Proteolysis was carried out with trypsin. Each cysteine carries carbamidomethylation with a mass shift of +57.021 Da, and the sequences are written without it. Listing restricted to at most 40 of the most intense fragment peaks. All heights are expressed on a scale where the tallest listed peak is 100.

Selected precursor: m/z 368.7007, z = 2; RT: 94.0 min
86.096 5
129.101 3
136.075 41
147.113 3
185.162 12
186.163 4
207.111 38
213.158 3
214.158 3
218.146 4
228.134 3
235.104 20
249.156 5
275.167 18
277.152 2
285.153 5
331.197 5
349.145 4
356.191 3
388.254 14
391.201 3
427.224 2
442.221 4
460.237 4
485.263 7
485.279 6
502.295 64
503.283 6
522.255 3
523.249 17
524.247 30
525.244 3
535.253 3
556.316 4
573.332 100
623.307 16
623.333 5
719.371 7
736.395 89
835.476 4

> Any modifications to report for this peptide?
Nope.

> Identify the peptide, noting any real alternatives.
  YANLGAK | 0.99

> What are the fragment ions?
y6 at 573.33; parent at 736.40; y5 at 502.30; immonium Y at 136.08; a2 at 207.11; b2 at 235.10; y3 at 275.17; y4 at 388.25; y5-NH3 at 485.28; immonium L/I at 86.10; int(NLG) at 285.15; b3 at 349.15; y6-NH3 at 556.32; y2 at 218.15; int(NL) at 228.13; y1-H2O at 129.10; y1 at 147.11; int(ANLG) at 356.19

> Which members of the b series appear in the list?
b2 and b3.